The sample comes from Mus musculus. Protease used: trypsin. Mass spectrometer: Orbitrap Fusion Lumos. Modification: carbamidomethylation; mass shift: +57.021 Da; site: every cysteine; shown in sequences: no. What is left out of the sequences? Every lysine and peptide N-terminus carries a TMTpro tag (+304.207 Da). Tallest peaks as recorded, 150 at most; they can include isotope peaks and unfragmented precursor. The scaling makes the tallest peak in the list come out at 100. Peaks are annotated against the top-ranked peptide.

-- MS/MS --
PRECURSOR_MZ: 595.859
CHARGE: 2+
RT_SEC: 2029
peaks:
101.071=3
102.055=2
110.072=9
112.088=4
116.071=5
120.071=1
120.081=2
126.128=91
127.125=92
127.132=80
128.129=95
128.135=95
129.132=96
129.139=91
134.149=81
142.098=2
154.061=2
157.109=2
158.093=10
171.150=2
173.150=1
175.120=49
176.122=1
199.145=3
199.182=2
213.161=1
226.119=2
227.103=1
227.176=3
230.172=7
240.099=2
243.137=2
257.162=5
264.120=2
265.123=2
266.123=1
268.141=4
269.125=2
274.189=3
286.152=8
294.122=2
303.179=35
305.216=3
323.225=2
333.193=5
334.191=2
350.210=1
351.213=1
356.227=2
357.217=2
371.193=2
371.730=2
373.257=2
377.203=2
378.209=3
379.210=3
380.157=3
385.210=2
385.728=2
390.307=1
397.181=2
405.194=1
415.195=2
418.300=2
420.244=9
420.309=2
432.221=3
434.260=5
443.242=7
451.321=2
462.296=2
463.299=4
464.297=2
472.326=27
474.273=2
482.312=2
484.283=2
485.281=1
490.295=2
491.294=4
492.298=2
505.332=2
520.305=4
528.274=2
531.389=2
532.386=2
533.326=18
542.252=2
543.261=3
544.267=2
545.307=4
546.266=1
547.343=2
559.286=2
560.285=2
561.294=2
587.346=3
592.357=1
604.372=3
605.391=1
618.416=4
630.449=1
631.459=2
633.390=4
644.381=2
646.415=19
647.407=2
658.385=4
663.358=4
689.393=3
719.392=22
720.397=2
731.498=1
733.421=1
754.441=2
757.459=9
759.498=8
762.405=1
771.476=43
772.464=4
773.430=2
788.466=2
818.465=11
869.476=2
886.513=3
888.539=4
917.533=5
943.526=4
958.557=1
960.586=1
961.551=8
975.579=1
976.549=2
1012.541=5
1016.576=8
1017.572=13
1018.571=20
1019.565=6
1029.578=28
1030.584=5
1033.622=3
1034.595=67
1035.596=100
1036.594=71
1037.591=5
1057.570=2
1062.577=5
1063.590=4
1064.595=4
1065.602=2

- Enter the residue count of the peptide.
  8 residues.

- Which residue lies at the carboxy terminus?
  The residue is arginine (R).

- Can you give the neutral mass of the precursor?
  Take the m/z, subtract 1.00728, multiply what remains by 2, and you get 1189.703 Da.

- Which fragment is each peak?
  175.120 y1, 274.189 y2, 373.257 y3, 472.326 y4, 587.346 y5, 644.381 y6, 757.459 y7, 434.260 b1, 547.343 b2, 604.372 b3, 719.392 b4, 818.465 b5, 917.533 b6, 157.109 y1-H2O, 158.093 y1-NH3, 257.162 y2-NH3, 356.227 y3-NH3, 371.193 internal GDVV, 385.210 internal LGDV, 102.055 Imm-E, 112.088 Imm-R-NH3, 305.216 tag ion, 126.128 tag reporter, 127.125 tag reporter, 127.132 tag reporter, 128.129 tag reporter, 128.135 tag reporter, 129.132 tag reporter, 129.139 tag reporter, 134.149 tag reporter, 176.122 y1 M+1, 720.397 b4 M+1

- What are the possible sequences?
  ELGDVVVR
Confidence in the match: fairly high
Likely also present: DLIIEQR, 2+, precursor 595.86. Ions: 303.179 y2, 432.221 y3, 533.326 b2, 545.307 y4, 646.415 b3, 759.498 b4, 771.476 y6, 888.539 b5